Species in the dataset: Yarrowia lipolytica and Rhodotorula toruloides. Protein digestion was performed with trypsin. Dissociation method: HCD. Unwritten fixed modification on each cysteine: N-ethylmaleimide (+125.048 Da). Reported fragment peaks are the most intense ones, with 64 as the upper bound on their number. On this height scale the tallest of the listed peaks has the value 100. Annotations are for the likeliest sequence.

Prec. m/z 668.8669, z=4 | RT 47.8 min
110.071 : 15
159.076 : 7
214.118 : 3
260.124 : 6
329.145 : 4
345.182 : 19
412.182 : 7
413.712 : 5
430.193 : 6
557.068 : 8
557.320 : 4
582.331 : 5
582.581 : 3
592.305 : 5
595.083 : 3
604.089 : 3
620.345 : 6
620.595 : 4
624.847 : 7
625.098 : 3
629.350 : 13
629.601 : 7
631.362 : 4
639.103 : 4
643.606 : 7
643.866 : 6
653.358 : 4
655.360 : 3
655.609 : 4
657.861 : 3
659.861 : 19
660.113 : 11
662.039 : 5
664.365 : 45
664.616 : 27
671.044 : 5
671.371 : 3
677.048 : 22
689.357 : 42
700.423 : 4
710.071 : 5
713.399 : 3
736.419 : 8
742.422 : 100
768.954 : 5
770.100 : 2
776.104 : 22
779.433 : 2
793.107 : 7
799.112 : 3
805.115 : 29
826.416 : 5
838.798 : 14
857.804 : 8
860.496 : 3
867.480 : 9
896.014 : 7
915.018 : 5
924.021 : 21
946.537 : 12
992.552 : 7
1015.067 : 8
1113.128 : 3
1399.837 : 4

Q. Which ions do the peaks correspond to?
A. H immonium (110.071) | b2 (159.076) | b3 (260.124) | b4-H2O (329.145) | y6^2 (345.182) | y7^2 (413.712) | b5-H2O (430.193) | y5 (592.305) | y22^4 (604.089) | y23^4 (629.350) | y23^4 13C (629.601) | y17^3 (631.362) | y24^4 (643.606) | b19^3 (662.039) | precursor-H2O^4 (664.365) | precursor-NH3^4 (664.616) | y18^3 (677.048) | y6 (689.357) | y19^3 (710.071) | y20^3 (742.422) | y21^3 (776.104) | y22^3 (805.115) | y7 (826.416) | y23^3 (838.798) | y24^3 (857.804) | y15^2 (860.496) | b17^2 (867.480) | y16^2 (896.014) | b18-H2O^2 (915.018) | b18^2 (924.021) | y17^2 (946.537) | b19^2 (992.552) | y18^2 (1015.067) | y20^2 (1113.128)

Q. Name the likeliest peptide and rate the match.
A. TGTSTPVHTATTRPLVLLHPSTQTR (0.99)